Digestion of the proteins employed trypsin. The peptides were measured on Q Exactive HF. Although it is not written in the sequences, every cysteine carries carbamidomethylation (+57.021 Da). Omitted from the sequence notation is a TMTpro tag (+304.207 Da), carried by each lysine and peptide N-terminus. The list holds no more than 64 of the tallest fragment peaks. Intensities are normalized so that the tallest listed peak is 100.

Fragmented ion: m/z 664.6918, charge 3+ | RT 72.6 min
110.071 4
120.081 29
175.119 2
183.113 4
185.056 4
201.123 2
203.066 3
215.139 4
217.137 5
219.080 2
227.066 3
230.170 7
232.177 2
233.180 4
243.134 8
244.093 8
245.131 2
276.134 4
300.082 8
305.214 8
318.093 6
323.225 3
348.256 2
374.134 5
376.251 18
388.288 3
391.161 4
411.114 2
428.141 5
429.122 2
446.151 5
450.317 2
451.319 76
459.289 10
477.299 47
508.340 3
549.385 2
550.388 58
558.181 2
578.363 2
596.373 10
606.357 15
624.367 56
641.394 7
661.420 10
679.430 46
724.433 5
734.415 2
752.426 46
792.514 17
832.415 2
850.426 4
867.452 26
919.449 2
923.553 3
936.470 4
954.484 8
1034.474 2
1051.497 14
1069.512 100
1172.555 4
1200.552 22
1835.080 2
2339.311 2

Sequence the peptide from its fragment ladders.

The neutral mass of the precursor (m/z 664.6918, 3+) is 1991.054 Da.

y ladder, read from the C-terminal end, beginning with water plus a proton (19.018):
y1 451.319: +432.301 = K(+304.21)
y2 550.388: +99.069 = V
y3 679.430: +129.042 = E
y4 792.514: +113.084 = L/I
y5 923.553: +131.039 = M
From: last y ion; to: whole peptide (MH+); difference: 1068.51 = an unassigned stretch

b series, N-terminal end first, starting from the mass of a proton (1.007):
b1 376.251: +375.244 = A with the terminal +304.21
b2 477.299: +101.048 = T
b3 624.367: +147.068 = F
b4 752.426: +128.059 = Q
b5 867.452: +115.026 = D
b6 954.484: +87.032 = S
b7 1069.512: +115.028 = D
b8 1200.552: +131.040 = M

The peptide that matches is ATFQDSDMLEVK, with a calculated mass of 1991.053 Da. Telling L from I takes more than these masses.

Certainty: 0.99
Fragment ions: 1069.512 -> b7, 451.319 -> y1, 550.388 -> y2, 624.367 -> b3, 477.299 -> b2, 679.430 -> y3, 752.426 -> b4, 120.081 -> immonium F, 867.452 -> b5, 1200.552 -> b8, 376.251 -> b1, 792.514 -> y4, 606.357 -> b3-H2O, 1051.497 -> b7-H2O, 661.420 -> y3-H2O, 459.289 -> b2-H2O, 596.373 -> a3, 244.093 -> internal-QD, 305.214 -> intact tag, 300.082 -> internal-DSD-H2O, 243.134 -> internal-LE, 954.484 -> b6, 318.093 -> internal-DSD, 217.137 -> internal-ML-CO, 724.433 -> a4, 446.151 -> internal-QDSD, 1172.555 -> a8, 276.134 -> internal-FQ, 391.161 -> internal-FQD, 215.139 -> internal-LE-CO, 185.056 -> internal-DS-H2O, 850.426 -> b5-NH3, 936.470 -> b6-H2O, 203.066 -> internal-DS, 923.553 -> y5, 348.256 -> a1, 245.131 -> internal-ML, 734.415 -> b4-H2O